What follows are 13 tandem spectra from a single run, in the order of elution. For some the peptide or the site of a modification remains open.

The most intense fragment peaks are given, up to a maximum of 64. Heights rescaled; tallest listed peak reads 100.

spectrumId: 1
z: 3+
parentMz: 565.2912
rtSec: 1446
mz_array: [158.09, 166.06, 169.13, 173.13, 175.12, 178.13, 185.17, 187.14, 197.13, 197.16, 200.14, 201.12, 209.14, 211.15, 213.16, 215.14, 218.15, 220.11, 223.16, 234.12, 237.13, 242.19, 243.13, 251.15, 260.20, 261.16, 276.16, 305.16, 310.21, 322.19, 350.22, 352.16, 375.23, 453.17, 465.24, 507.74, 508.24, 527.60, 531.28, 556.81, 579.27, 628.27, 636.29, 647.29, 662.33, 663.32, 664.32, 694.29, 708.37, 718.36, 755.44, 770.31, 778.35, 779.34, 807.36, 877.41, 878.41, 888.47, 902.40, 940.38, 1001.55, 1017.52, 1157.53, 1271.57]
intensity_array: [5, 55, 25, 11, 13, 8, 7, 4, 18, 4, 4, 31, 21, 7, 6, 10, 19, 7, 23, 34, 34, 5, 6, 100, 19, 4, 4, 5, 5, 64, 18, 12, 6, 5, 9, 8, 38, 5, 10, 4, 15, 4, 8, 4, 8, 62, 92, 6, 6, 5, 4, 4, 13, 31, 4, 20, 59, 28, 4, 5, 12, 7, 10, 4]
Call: IPVINPDYNHPTDAK
Match confidence: 0.90
Share of listed intensity explained: 11%
Bond coverage: 7 of 14
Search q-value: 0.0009
Explained peaks: 200.14: y_2-H2O; 201.12: y_2-NH3; 211.15: b_2; 218.15: y_2; 310.21: b_3; 527.60: y_14+++; 531.28: y_5; 579.27: y_10++; 636.29: y_11++; 1157.53: y_10; 1271.57: y_11
Probable second peptide in the scan: KLGIDVEVEK (2+, m/z 565.33): 242.19: b_2; 276.16: y_2; 375.23: y_3; 718.36: y_6; 888.47: y_8; 1001.55: y_9

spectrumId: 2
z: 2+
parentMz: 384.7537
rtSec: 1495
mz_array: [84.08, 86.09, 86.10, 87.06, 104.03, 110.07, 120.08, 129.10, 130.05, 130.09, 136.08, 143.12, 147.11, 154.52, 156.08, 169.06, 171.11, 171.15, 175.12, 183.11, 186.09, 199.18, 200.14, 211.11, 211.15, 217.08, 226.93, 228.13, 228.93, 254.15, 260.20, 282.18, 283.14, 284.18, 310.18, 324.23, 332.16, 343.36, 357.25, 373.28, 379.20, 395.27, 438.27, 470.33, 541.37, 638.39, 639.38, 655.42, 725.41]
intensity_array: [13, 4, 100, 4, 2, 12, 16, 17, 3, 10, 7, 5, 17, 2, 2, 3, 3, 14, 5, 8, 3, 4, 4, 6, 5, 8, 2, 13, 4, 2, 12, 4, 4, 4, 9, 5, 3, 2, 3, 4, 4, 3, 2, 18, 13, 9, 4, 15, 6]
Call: LNAPILK
Match confidence: 0.99
Share of listed intensity explained: 66%
Bond coverage: 6 of 6
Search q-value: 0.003
Explained peaks: 84.08: imm(K-NH3); 86.10: imm(L/I); 87.06: imm(N); 129.10: y_1-H2O; 130.09: y_1-NH3; 147.11: y_1; 186.09: internal NA; 200.14: a_2; 211.11: b_2-NH3; 211.15: internal PI; 228.13: b_2; 260.20: y_2; 282.18: internal API; 283.14: internal NAP; 324.23: internal PIL; 373.28: y_3; 379.20: b_4-NH3; 470.33: y_4; 541.37: y_5; 638.39: y_6-NH3; 655.42: y_6

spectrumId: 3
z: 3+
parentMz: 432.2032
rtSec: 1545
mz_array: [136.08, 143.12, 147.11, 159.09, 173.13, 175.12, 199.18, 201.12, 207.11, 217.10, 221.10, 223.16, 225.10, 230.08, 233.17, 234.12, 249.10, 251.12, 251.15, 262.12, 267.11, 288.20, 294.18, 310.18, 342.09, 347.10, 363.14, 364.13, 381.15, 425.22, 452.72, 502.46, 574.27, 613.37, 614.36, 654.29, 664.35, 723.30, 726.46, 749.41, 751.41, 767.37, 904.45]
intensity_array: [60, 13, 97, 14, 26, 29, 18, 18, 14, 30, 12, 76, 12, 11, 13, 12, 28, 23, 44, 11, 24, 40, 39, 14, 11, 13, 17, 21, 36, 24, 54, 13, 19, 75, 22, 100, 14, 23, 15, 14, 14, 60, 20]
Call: FNEHIGGDMFK
Match confidence: 0.99
Share of listed intensity explained: 39%
Bond coverage: 8 of 10
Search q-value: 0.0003
Explained peaks: 147.11: y_1; 234.12: a_2; 262.12: b_2; 294.18: y_2; 363.14: internal NEH-H2O; 381.15: internal NEH; 425.22: y_3; 452.72: y_8++; 574.27: y_10++; 654.29: y_6; 767.37: y_7; 904.45: y_8

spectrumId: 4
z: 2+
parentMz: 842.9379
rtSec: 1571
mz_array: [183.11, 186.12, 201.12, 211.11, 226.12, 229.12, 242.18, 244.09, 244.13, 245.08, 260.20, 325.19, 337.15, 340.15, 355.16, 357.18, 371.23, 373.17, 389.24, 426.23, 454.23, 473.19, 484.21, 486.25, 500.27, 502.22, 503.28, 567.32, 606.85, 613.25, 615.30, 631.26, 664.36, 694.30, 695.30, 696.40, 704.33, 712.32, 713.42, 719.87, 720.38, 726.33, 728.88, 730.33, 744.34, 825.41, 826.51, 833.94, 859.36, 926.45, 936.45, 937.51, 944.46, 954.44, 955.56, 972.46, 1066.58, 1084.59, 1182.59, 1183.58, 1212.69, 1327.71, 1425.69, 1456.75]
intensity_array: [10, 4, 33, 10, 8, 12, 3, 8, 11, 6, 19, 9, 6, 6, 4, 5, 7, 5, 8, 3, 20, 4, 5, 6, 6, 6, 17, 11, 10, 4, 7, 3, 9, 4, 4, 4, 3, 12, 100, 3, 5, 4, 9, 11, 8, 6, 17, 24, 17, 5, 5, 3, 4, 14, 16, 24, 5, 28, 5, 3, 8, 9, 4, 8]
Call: EVEDKEEIPINELK
Match confidence: 0.99
Share of listed intensity explained: 86%
Bond coverage: 10 of 13
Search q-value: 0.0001
Explained peaks: 201.12: a_2; 211.11: b_2-H2O; 229.12: b_2; 242.18: y_2-H2O; 244.09: internal NE; 244.13: internal DK; 245.08: internal ED; 260.20: y_2; 325.19: internal PIN; 340.15: b_3-H2O; 355.16: internal EDK-H2O; 357.18: internal INE; 371.23: y_3-H2O; 373.17: internal EDK; 389.24: y_3; 454.23: internal PINE; 473.19: b_4; 486.25: y_4-NH3; 500.27: internal KEEI; 502.22: internal EDKE; 503.28: y_4; 567.32: internal PINEL; 606.85: y_10++; 664.36: y_11++; 696.40: y_6-NH3; 704.33: b_12-H2O++; 712.32: b_6-H2O; 713.42: y_6; 719.87: y_12-H2O++; 720.38: y_12-NH3++; 728.88: y_12++; 730.33: b_6; 826.51: y_7; 833.94: precursor-H2O++; 859.36: b_7; 944.46: a_8; 954.44: b_8-H2O; 955.56: y_8; 972.46: b_8; 1066.58: y_9-H2O; 1084.59: y_9; 1182.59: b_10; 1212.69: y_10; 1327.71: y_11; 1425.69: b_12; 1456.75: y_12

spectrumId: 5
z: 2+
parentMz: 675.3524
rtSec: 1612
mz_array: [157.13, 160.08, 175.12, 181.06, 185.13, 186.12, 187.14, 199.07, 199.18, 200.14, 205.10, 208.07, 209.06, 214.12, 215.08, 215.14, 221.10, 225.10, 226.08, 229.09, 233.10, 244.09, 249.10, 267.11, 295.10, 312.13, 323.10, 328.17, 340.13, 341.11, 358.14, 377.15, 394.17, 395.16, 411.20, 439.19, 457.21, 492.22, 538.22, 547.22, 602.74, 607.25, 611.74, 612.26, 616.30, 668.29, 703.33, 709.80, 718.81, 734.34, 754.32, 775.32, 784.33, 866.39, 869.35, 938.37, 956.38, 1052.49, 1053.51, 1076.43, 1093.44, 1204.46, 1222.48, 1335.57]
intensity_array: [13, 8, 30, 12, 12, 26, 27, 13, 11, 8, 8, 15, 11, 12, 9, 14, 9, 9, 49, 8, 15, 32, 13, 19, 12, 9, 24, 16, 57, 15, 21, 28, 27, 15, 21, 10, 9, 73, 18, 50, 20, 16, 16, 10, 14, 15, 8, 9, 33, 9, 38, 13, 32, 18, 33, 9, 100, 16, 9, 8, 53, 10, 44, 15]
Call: ALISVYSPNEEK
Match confidence: 0.90
Share of listed intensity explained: 6%
Bond coverage: 5 of 11
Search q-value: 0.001
Explained peaks: 157.13: a_2; 185.13: b_2; 616.30: y_5; 703.33: y_6; 866.39: y_7; 1052.49: y_9
Probable second peptide in the scan: ENNVMTIEHSDFDGMER (3+, m/z 675.29): 175.12: y_1; 244.09: b_2; 358.14: b_3; 457.21: b_4; 492.22: y_4; 607.25: y_5; 754.32: y_6; 869.35: y_7; 956.38: y_8; 1093.44: y_9; 1222.48: y_10; 1335.57: y_11

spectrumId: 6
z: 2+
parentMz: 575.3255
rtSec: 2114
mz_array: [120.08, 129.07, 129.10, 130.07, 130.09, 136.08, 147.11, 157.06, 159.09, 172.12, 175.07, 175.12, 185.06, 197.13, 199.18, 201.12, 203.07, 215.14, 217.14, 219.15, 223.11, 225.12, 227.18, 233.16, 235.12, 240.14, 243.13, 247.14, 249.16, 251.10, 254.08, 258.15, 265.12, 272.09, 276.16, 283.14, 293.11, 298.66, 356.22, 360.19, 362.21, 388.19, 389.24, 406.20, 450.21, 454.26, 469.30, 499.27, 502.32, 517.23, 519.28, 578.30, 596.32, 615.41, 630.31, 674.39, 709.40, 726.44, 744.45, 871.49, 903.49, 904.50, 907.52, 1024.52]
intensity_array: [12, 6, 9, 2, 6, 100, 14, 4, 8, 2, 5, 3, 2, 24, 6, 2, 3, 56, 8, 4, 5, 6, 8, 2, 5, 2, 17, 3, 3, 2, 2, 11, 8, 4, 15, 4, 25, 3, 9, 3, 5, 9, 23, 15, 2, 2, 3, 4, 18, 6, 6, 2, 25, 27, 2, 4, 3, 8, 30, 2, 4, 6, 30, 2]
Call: ELYELLLEK
Match confidence: 0.99
Share of listed intensity explained: 72%
Bond coverage: 7 of 8
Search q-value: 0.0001
Explained peaks: 129.10: y_1-H2O; 130.09: y_1-NH3; 136.08: imm(Y); 147.11: y_1; 199.18: internal LL-CO; 215.14: a_2; 225.12: b_2-H2O; 227.18: internal LL; 243.13: b_2; 258.15: y_2-H2O; 265.12: internal YE-CO; 276.16: y_2; 293.11: internal YE; 356.22: internal ELL; 388.19: b_3-H2O; 389.24: y_3; 406.20: b_3; 454.26: y_7++; 469.30: internal ELLL; 502.32: y_4; 517.23: b_4-H2O; 519.28: internal LYEL; 615.41: y_5; 630.31: b_5-H2O; 726.44: y_6-H2O; 744.45: y_6; 907.52: y_7

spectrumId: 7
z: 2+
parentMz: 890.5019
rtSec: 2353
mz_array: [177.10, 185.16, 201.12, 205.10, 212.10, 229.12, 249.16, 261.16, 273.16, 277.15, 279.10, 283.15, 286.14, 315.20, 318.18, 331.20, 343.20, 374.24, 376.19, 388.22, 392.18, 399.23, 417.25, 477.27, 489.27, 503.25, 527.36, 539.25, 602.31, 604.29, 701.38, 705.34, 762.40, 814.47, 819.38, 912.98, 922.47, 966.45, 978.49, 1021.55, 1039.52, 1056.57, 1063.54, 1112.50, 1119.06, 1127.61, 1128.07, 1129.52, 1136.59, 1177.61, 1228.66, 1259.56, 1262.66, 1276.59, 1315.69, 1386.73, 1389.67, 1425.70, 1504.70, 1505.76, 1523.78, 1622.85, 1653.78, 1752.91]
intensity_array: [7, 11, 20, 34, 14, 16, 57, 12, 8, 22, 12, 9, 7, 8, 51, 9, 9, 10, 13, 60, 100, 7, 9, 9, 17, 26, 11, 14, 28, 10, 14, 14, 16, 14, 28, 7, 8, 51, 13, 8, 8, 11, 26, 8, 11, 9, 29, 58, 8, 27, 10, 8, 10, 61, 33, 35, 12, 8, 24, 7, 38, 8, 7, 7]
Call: ASAIITQLYEYPIIGK
Match confidence: 0.60
Explained peaks: 212.10: b_3-H2O; 315.20: a_4; 343.20: b_4; 527.36: y_5
Probable second peptide in the scan: FGIVEGLMTTVHASTANQLVVDGPSK (3+, m/z 891.13): 205.10: b_2; 318.18: b_3; 388.22: y_4; 417.25: b_4; 503.25: y_5; 602.31: y_6; 701.38: y_7; 814.47: y_8; 1056.57: y_10; 1127.61: y_11; 1228.66: y_12; 1315.69: y_13; 1386.73: y_14; 1523.78: y_15; 1622.85: y_16

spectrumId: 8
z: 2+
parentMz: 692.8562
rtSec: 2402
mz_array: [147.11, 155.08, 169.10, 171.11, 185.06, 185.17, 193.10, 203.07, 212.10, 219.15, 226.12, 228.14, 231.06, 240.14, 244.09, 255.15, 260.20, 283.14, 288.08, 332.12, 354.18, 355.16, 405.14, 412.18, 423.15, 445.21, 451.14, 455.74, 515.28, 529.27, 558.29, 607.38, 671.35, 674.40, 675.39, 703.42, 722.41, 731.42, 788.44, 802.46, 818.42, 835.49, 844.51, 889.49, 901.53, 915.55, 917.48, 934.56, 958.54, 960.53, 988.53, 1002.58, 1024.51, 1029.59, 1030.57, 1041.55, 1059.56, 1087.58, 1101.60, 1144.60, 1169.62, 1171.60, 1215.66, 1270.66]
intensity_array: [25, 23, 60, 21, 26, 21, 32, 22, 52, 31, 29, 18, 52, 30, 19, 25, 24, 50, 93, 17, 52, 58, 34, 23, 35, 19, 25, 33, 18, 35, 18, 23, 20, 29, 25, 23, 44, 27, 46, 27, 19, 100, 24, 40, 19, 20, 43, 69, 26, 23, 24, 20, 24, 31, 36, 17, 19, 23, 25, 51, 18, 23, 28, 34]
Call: DDGYVIDFSILK
Match confidence: 0.99
Share of listed intensity explained: 25%
Bond coverage: 8 of 11
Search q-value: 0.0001
Explained peaks: 147.11: y_1; 203.07: a_2; 231.06: b_2; 260.20: y_2; 288.08: b_3; 423.15: a_4; 451.14: b_4; 607.38: y_5; 722.41: y_6; 835.49: y_7; 934.56: y_8

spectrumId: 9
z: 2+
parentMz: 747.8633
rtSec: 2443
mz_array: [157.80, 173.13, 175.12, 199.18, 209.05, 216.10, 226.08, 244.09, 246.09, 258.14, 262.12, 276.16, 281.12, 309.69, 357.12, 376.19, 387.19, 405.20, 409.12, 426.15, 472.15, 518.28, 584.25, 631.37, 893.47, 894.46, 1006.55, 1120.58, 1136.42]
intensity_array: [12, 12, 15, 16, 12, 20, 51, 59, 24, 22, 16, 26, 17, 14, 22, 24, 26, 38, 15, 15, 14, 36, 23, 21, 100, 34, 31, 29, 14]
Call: ENMNIFDIIEEK
Match confidence: 0.99
Share of listed intensity explained: 75%
Bond coverage: 8 of 11
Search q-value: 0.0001
Explained peaks: 216.10: a_2; 226.08: b_2-H2O; 244.09: b_2; 246.09: internal NM; 258.14: y_2-H2O; 276.16: y_2; 357.12: b_3-H2O; 376.19: internal IFD; 387.19: y_3-H2O; 405.20: y_3; 472.15: b_4-NH3; 518.28: y_4; 584.25: b_5-H2O; 631.37: y_5; 893.47: y_7; 1006.55: y_8; 1120.58: y_9

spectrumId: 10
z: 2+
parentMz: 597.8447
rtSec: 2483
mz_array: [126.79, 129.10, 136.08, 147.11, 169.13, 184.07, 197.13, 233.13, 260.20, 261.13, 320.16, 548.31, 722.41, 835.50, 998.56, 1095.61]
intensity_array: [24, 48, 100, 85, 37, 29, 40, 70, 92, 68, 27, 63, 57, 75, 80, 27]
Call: VPYLSIFDIK
Match confidence: 0.99
Share of listed intensity explained: 91%
Bond coverage: 6 of 9
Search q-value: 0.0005
Explained peaks: 129.10: y_1-H2O; 136.08: imm(Y); 147.11: y_1; 169.13: a_2; 197.13: b_2; 233.13: internal PY-CO; 260.20: y_2; 261.13: internal PY; 548.31: y_9++; 722.41: y_6; 835.50: y_7; 998.56: y_8; 1095.61: y_9

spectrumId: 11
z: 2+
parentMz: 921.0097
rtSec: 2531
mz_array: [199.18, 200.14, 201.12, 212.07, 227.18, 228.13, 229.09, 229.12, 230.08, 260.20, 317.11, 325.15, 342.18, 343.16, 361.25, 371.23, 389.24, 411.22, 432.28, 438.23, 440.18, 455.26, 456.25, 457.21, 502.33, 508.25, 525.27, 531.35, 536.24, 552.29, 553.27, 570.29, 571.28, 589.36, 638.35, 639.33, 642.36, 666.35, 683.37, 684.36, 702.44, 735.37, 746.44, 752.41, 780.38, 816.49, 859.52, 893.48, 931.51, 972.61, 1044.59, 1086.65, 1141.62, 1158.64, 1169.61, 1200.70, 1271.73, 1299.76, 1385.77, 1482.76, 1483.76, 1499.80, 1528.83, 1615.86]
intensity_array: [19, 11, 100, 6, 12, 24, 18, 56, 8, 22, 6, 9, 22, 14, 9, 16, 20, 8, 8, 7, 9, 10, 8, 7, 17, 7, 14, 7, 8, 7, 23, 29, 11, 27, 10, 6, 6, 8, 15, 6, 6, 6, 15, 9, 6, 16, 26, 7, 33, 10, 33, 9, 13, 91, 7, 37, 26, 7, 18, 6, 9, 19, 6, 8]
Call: DILNNINLDNLSIEIK
Match confidence: 0.99
Share of listed intensity explained: 69%
Bond coverage: 13 of 15
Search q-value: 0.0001
Explained peaks: 200.14: internal LN-CO; 201.12: a_2; 228.13: internal LN; 229.09: internal NN; 229.12: b_2; 230.08: internal DN; 260.20: y_2; 342.18: internal LNN; 343.16: internal NLD; 371.23: y_3-H2O; 389.24: y_3; 438.23: b_4-H2O; 455.26: internal ILNN; 456.25: b_4; 457.21: internal NLDN; 502.33: y_4; 553.27: b_5-NH3; 570.29: b_5; 589.36: y_5; 666.35: b_6-NH3; 683.37: b_6; 702.44: y_6; 780.38: b_7-NH3; 816.49: y_7; 893.48: b_8-NH3; 931.51: y_8; 1044.59: y_9; 1141.62: y_10-NH3; 1158.64: y_10; 1271.73: y_11; 1385.77: y_12; 1499.80: y_13
Probable second peptide in the scan: LLSDNVNNILSQVATLK (2+, m/z 921.53): 227.18: b_2; 361.25: y_3; 432.28: y_4; 746.44: y_7; 859.52: y_8; 972.61: y_9; 1086.65: y_10; 1200.70: y_11; 1299.76: y_12; 1528.83: y_14

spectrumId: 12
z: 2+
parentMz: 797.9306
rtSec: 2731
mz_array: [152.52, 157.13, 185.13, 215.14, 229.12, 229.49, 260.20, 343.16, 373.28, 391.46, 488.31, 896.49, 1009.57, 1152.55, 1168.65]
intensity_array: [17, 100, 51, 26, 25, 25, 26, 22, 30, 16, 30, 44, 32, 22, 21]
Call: ALENGTINFFDLLK
Match confidence: 0.90
Share of listed intensity explained: 75%
Bond coverage: 6 of 13
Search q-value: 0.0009
Explained peaks: 157.13: a_2; 185.13: b_2; 215.14: internal TI; 229.12: internal DL; 260.20: y_2; 373.28: y_3; 488.31: y_4; 896.49: y_7; 1009.57: y_8

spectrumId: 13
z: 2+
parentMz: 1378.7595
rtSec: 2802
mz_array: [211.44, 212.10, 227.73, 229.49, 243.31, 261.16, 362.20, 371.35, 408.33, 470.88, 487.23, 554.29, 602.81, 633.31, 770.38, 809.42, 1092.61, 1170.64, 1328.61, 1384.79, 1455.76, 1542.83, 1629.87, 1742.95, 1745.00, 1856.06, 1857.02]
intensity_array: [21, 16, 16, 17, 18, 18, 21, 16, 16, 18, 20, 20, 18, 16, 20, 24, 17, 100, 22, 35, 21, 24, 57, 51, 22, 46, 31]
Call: FLSPNTQIILSSATLPQEVLEITNK
Match confidence: 0.90
Share of listed intensity explained: 60%
Bond coverage: 8 of 24
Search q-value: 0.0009
Explained peaks: 212.10: internal PN; 261.16: b_2; 362.20: y_3; 554.29: internal PNTQI; 770.38: b_7-H2O; 1170.64: y_10; 1384.79: y_12; 1455.76: b_14-H2O; 1542.83: y_14; 1629.87: y_15; 1742.95: y_16; 1856.06: y_17

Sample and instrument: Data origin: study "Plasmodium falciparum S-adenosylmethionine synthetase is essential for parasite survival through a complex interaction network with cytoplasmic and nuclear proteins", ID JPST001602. Experimental condition: organism: Plasmodium falciparum; strain: NF54; extract: streptavidin pull-down of biotinylated proteins; method: nanoLC-MS/MS Orbitrap Exploris 480 DDA positive mode. The peptides result from digestion with trypsin. Frag. method: HCD.